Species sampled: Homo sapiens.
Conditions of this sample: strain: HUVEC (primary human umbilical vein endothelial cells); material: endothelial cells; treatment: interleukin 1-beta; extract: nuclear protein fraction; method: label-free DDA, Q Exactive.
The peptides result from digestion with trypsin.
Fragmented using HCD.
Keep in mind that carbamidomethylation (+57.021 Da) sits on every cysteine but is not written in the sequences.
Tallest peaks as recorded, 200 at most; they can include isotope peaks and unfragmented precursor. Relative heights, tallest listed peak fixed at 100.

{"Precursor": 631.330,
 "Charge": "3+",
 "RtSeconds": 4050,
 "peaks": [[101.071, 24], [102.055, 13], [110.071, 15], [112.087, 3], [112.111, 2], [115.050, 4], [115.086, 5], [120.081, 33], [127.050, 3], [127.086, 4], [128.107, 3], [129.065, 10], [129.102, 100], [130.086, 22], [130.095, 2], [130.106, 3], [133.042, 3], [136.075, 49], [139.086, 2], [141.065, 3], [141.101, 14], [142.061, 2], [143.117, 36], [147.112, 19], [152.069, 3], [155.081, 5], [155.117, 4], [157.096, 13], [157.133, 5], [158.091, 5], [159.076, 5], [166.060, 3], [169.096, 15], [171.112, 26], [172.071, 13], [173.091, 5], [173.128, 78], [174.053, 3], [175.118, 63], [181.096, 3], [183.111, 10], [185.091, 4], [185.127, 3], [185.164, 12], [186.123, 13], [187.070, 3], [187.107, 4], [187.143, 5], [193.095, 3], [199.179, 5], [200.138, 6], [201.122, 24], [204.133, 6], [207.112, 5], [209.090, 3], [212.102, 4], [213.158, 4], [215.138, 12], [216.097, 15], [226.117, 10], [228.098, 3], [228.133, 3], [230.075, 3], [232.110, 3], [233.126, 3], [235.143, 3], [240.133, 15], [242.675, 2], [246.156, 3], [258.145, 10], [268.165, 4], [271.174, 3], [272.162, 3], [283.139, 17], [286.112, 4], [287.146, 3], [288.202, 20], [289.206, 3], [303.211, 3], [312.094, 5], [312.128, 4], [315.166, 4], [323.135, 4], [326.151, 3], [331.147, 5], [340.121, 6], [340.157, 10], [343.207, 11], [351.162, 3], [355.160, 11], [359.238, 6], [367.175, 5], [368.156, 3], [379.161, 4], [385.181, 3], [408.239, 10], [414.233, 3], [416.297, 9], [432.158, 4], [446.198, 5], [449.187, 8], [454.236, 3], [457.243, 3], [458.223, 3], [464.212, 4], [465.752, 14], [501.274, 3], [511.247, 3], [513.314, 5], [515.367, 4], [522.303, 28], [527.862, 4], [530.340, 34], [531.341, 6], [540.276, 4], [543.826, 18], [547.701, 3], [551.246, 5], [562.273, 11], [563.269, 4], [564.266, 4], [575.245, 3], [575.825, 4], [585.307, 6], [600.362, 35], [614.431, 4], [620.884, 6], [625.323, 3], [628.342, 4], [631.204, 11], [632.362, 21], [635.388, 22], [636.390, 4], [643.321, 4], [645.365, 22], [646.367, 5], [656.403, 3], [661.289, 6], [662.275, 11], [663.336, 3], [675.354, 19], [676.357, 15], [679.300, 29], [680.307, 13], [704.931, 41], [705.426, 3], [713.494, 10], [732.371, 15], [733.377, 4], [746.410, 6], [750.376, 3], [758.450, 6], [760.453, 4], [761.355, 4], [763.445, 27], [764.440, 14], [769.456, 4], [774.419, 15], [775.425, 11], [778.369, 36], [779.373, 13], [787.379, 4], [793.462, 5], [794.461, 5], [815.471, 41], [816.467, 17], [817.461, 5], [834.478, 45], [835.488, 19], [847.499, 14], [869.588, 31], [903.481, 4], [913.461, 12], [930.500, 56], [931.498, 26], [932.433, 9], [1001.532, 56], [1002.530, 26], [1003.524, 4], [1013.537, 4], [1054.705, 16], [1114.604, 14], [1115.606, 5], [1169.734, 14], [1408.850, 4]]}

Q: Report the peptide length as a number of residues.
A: It has 17 residues.

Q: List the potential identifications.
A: DGKYSQVLAN[Deamidated]GLDNKLR [probable]

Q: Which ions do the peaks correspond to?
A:
  101.07 imm. Q
  112.09 imm. R-NH3
  136.08 imm. Y
  158.09 y1-NH3
  175.12 y1
  200.14 y3-NH3^2
  271.17 y2-NH3
  283.14 b3-H2O
  288.20 y2
  289.21 y2 iso1
  315.17 int SQV
  331.15 b6-H2O^2
  340.16 b6^2
  379.16 int YSQ
  408.24 y7^2
  416.30 y3
  446.20 b4-H2O
  457.24 y8-NH3^2
  464.21 b4
  465.75 y8^2
  501.27 y9^2
  513.31 y4-NH3
  530.34 y4
  531.34 y4 iso1
  551.25 b5
  625.32 parent-H2O^3
  628.34 y5-NH3
  645.37 y5
  646.37 y5 iso1
  661.29 b6-H2O
  662.28 b6-NH3
  679.30 b6
  680.31 b6 iso1
  750.38 a7
  758.45 y6
  778.37 b7
  779.37 b7 iso1
  815.47 y7
  816.47 y7 iso1
  930.50 y8
  931.50 y8 iso1
  1001.53 y9
  1002.53 y9 iso1
  1003.52 y9 iso2
Looks chimeric with: TVGVEPAADGKGVVVVIKR/3 at m/z 632.04, with b2 201.12, b3 258.15, y2 303.21, y4 515.37, y5 614.43, y8 869.59, y10 1054.71, y11 1169.73, y14 1408.85